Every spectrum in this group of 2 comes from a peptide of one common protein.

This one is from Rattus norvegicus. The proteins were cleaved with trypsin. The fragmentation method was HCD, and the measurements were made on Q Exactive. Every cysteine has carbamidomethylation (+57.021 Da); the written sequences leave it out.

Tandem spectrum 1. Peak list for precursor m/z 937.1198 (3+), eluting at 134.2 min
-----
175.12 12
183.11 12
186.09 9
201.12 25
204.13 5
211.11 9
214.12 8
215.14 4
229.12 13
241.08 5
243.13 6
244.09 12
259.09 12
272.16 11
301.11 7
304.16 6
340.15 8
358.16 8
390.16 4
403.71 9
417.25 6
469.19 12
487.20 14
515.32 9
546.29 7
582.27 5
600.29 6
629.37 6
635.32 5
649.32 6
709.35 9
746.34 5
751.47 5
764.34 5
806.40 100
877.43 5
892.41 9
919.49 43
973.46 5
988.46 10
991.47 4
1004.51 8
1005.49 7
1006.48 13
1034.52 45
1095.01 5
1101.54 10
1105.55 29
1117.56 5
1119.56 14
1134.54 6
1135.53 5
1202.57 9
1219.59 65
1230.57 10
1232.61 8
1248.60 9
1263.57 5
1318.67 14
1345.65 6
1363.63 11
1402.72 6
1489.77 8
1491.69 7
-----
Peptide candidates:
1. EVEEIDKYLEDQVNADLPYEIER (almost certain, 99%)
Fragment assignments:
* 175.12 = y1
* 186.09 = internal-NA
* 201.12 = a2
* 211.11 = b2-H2O
* 214.12 = internal-VN
* 215.14 = internal-EI-CO
* 229.12 = b2
* 241.08 = internal-EE-H2O
* 243.13 = internal-EI
* 244.09 = internal-DQ
* 259.09 = internal-EE
* 301.11 = internal-NAD
* 304.16 = y2
* 340.15 = b3-H2O
* 358.16 = b3
* 390.16 = internal-PYE
* 403.71 = y6++
* 417.25 = y3
* 469.19 = b4-H2O
* 487.20 = b4
* 546.29 = y4
* 582.27 = b5-H2O
* 600.29 = b5
* 709.35 = y5
* 746.34 = b12++
* 806.40 = y6
* 919.49 = y7
* 988.46 = b8-H2O
* 1006.48 = b8
* 1034.52 = y8
* 1101.54 = b9-H2O
* 1105.55 = y9
* 1119.56 = b9
* 1202.57 = y10-NH3
* 1219.59 = y10
* 1248.60 = b10
* 1318.67 = y11
* 1363.63 = b11
* 1491.69 = b12

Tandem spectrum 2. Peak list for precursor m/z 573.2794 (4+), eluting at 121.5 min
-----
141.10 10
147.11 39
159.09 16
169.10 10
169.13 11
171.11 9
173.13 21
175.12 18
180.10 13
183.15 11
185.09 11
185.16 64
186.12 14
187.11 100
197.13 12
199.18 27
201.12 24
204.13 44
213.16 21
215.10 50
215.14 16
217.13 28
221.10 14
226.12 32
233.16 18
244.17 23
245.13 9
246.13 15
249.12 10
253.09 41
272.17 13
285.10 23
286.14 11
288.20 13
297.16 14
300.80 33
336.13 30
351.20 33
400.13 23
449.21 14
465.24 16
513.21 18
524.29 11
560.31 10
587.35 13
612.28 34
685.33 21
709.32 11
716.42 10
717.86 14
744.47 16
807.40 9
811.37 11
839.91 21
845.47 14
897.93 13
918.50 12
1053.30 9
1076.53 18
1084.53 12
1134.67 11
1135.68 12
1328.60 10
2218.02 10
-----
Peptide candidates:
1. VIM(ox)HDPFAMRPFFGYNFGK (almost certain, 99%)
Fragment assignments:
* 147.11 = y1
* 185.16 = a2
* 186.12 = y2-H2O
* 187.11 = y2-NH3
* 204.13 = y2
* 213.16 = b2
* 351.20 = y3
* 400.13 = internal-M(ox)HD
* 465.24 = y4
* 513.21 = internal-IM(ox)HD
* 612.28 = b5
* 685.33 = y6
* 709.32 = b6
* 717.86 = y12++
* 839.91 = y14++
* 1076.53 = y9

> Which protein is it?
Phosphoenolpyruvate carboxykinase, cytosolic [GTP] (Pck1, P07379).

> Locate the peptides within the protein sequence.
VIMHDPFAMRPFFGYNFGK (474-492), EVEEIDKYLEDQVNADLPYEIER (588-610).

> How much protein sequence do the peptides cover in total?
42 of 622 residues covered (7%).